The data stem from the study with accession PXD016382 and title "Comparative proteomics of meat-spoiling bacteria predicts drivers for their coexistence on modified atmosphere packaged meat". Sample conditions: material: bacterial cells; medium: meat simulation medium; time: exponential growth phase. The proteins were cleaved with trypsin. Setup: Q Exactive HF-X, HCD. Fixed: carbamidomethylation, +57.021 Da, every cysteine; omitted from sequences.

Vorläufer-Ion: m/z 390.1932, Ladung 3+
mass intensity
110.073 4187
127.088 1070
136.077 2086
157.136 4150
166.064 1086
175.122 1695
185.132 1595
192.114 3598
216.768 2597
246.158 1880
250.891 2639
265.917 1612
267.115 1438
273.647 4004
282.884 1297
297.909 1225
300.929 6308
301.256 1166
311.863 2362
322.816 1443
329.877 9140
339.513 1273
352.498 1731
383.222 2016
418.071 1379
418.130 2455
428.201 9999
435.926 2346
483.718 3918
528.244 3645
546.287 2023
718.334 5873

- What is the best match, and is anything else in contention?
  LAEHGDYHAR (confidence 0.99)

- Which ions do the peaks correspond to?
  H immonium at 110.07, Y immonium at 136.08, a2 at 157.14, y1 at 175.12, b2 at 185.13, y3++ at 192.11, y2 at 246.16, int EH at 267.12, y4++ at 273.65, y9+++ at 352.50, y3 at 383.22, y7++ at 428.20, y8-H2O++ at 483.72, y9++ at 528.24, y4 at 546.29, y6 at 718.33